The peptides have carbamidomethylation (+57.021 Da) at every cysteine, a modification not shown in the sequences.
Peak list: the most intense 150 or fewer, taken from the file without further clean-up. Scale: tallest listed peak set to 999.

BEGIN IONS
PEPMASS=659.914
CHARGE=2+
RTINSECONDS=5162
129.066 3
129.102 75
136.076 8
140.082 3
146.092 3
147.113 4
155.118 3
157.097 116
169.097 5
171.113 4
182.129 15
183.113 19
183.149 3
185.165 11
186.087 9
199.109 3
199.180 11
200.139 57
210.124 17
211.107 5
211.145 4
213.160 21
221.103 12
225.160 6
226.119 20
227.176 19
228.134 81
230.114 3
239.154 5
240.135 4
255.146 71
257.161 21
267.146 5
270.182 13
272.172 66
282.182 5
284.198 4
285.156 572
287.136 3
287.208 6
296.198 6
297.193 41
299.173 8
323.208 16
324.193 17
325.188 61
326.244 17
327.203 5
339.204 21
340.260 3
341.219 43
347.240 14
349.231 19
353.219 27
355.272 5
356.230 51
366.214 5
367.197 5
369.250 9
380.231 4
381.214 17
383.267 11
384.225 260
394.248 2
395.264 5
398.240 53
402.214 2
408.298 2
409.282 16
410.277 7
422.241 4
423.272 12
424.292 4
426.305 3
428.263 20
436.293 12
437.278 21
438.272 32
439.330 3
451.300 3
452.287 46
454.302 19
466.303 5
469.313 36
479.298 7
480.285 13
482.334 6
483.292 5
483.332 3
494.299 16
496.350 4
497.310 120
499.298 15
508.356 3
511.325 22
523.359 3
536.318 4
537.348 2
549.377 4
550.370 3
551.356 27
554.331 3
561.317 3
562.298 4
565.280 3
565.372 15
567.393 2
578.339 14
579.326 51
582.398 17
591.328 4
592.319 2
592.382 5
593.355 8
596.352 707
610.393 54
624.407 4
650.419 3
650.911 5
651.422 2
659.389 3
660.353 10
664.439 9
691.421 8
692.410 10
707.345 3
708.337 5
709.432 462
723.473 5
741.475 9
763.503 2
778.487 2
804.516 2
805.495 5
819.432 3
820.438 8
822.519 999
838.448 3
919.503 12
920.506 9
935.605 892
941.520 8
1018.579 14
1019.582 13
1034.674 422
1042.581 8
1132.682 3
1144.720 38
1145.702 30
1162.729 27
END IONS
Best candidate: GVQVIIIPAGVPR 99%
Calculated monoisotopic mass: 1317.8133 Da
Matched intensity: 87%
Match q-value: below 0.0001
From protein: Malate dehydrogenase (g.17591, A0A1B6F1E5)
Neutral mass: 1317.813 Da
Stretches of unproven order: G1-V2, G10-V11
Peak labels: 822.519 = y8, 935.605 = y9, 596.352 = y6, 285.156 = b3, 709.432 = y7, 1034.674 = y10, 384.225 = b4, 497.310 = b5, 157.097 = b2, 228.134 = internal-VQ, 129.102 = a2, 255.146 = y2-NH3, 272.172 = y2, 325.188 = internal-PAGV, 200.139 = internal-VQ-CO, 610.393 = b6, 579.326 = y6-NH3, 356.230 = a4, 341.219 = internal-QVI, 1144.720 = b12, 469.313 = a5, 1145.702 = y11-NH3, 1162.729 = y11, 213.160 = internal-VI, 339.204 = internal-IPAG, 257.161 = a3, 428.263 = y4, 226.119 = internal-PAG, 227.176 = internal-II, 454.302 = internal-QVII, 326.244 = internal-VII, 582.398 = a6, 499.298 = y5, 480.285 = b5-NH3, 185.165 = internal-VI-CO, 199.180 = internal-II-CO, 692.410 = y7-NH3, 479.298 = b5-H2O, 267.146 = b3-H2O, 367.197 = b4-NH3, 723.473 = b7, 327.203 = internal-VQV, 805.495 = y8-NH3, 592.382 = b6-H2O, 169.097 = internal-PA, 282.182 = internal-IPA, 395.264 = internal-IIPA, 366.214 = b4-H2O, 650.911 = precursor-H2O 2+, 211.145 = internal-IP, 422.241 = internal-PAGVP, 439.330 = internal-VIII, 340.260 = internal-III, 183.149 = internal-IP-CO, 129.066 = internal-AG
Likely co-fragmented peptide: NAIVVIDATPFR [z=2] - 186.087 = b2, 299.173 = b3, 398.240 = b4, 591.328 = y5, 819.432 = y7

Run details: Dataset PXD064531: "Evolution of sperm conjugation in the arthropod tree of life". Experimental condition: organism: Cuerna striata; material: spermatostyles (pooled from several males); extract: SDS-PAGE gel slice, in-gel tryptic digest; fraction: gel slice 4. Digestion: trypsin. Source instrument: Orbitrap Fusion Lumos.